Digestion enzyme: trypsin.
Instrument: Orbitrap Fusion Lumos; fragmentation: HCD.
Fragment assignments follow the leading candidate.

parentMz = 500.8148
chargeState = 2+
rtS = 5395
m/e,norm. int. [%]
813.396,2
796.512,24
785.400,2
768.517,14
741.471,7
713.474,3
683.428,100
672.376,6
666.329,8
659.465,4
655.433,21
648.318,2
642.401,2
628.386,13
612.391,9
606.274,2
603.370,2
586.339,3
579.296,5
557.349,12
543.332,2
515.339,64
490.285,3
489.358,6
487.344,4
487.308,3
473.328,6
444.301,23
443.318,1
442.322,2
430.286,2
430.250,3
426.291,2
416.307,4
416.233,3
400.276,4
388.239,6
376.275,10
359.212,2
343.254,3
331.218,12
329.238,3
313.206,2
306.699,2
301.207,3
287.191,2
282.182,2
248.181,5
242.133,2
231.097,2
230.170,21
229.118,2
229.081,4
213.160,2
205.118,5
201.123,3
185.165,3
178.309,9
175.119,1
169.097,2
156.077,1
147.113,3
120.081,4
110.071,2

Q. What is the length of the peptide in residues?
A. Residues: 8.

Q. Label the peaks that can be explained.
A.
* 205.12 = y2 +VS
* 331.22 = b1 +(tmt)-T
* 444.30 = b2 +I
* 515.34 = b3 +A
* 612.39 = b4 +P
* 683.43 = b5 +A
* 796.51 = b6 +L
* 426.29 = b2-H2O
* 416.31 = a2
* 487.34 = a3
* 655.43 = a5
* 768.52 = a6
* 169.10 = internal-AP
* 185.17 = internal-LV-CO
* 213.16 = internal-LV
* 282.18 = internal-IAP
* 230.17 = tag ion

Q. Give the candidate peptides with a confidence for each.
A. (tmt)-TIAPALVS 0.98

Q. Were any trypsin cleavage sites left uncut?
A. No.

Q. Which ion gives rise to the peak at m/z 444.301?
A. The peak at m/z 444.301 is assigned to b2, which represents the first 2 residues (TI), charge 1+.

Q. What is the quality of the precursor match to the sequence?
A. By calculation the m/z is 500.8156, which means an error of -1.7 ppm.